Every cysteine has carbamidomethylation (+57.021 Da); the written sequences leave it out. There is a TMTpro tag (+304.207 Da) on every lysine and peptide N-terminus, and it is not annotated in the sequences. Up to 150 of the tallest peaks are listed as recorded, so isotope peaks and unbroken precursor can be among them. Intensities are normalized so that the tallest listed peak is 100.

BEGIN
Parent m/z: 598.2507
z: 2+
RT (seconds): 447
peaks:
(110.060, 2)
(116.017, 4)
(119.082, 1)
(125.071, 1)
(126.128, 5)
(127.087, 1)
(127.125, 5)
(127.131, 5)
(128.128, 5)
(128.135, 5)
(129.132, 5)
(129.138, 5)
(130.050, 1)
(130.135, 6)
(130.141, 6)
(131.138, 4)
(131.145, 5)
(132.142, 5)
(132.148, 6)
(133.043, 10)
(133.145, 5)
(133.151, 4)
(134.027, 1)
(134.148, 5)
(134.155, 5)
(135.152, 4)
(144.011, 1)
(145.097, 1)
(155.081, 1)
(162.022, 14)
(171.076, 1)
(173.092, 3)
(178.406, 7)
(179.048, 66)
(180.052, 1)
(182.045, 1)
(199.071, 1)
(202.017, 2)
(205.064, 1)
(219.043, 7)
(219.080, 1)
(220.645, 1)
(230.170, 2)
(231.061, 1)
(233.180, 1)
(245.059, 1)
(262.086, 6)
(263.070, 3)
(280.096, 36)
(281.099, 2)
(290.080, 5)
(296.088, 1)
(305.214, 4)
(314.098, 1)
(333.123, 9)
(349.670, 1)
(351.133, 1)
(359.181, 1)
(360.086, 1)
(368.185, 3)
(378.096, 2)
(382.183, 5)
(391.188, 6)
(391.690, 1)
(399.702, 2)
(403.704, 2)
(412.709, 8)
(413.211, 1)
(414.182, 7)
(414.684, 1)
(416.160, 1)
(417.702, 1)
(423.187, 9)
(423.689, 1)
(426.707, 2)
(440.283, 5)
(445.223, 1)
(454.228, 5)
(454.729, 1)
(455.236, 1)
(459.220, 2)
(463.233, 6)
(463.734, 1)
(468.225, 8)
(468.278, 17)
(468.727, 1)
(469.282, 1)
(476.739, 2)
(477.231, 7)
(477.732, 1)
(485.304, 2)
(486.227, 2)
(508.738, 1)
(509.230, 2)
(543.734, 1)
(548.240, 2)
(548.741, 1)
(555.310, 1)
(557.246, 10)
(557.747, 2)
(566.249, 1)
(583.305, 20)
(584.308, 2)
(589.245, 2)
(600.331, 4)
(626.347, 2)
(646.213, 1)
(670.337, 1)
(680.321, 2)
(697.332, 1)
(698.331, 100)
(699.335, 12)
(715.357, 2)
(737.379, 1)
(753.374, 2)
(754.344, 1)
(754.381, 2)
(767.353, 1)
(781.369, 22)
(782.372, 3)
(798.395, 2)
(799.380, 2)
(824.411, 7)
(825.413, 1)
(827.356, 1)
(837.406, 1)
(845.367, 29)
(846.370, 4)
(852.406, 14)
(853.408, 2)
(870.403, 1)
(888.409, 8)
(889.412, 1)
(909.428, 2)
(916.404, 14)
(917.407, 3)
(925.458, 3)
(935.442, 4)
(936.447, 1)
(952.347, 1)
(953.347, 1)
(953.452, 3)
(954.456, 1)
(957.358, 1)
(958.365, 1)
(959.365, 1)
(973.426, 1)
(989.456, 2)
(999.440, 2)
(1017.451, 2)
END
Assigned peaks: 179.048 -> y1 +C, 280.096 -> y2 +T, 351.133 -> y3 +A, 468.278 -> b1 +Y, 583.305 -> b2 +D, 698.331 -> b3 +D, 845.367 -> b4 +M(+15.99), 916.404 -> b5 +A, 1017.451 -> b6 +T, 262.086 -> y2-H2O, 333.123 -> y3-H2O, 680.321 -> b3-H2O, 781.369 -> b4-CH4SO, 827.356 -> b4-H2O, 852.406 -> b5-CH4SO, 953.452 -> b6-CH4SO, 999.440 -> b6-H2O, 440.283 -> a1, 555.310 -> a2, 670.337 -> a3, 888.409 -> a5, 989.456 -> a6, 566.249 -> parent-CH4SO++, 589.245 -> parent-H2O++, 145.097 -> int(AT-CO), 155.081 -> int(AT-H2O), 173.092 -> int(AT), 219.080 -> int(M(+15.99)A), 231.061 -> int(DD), 263.070 -> int(DM(+15.99)), 378.096 -> int(DDM(+15.99)), 133.043 -> imm(C(cam)), 305.214 -> cleaved tag, 126.128 -> reporter, 127.125 -> reporter, 127.131 -> reporter, 128.128 -> reporter, 128.135 -> reporter, 129.132 -> reporter, 129.138 -> reporter, 130.135 -> reporter, 130.141 -> reporter, 131.138 -> reporter, 131.145 -> reporter, 132.142 -> reporter, 132.148 -> reporter, 133.145 -> reporter, 133.151 -> reporter, 134.148 -> reporter, 134.155 -> reporter, 135.152 -> reporter, 180.052 -> y1 M+1, 281.099 -> y2 M+1, 469.282 -> b1 M+1, 584.308 -> b2 M+1, 699.335 -> b3 M+1, 782.372 -> b4-CH4SO M+1, 846.370 -> b4 M+1, 853.408 -> b5-CH4SO M+1, 889.412 -> a5 M+1, 917.407 -> b5 M+1, 954.456 -> b6-CH4SO M+1
Call: YDDM(+15.99)ATC 99%
Mods: oxidation on M4
Calculated mass: 1194.4858 Da
Explained intensity: 70%
Bond coverage: 6 of 6
Protein match: 14-3-3 protein theta (YWHAQ, P27348)
Species: Homo sapiens
Precursor neutral mass: 1194.487 Da
Order taken from the database: none

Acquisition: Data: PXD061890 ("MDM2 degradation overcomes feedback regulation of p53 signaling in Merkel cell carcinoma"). The biological material was derived from Homo sapiens. Proteins were cut into peptides with trypsin. Instrument and fragmentation method: Orbitrap Fusion Lumos, HCD.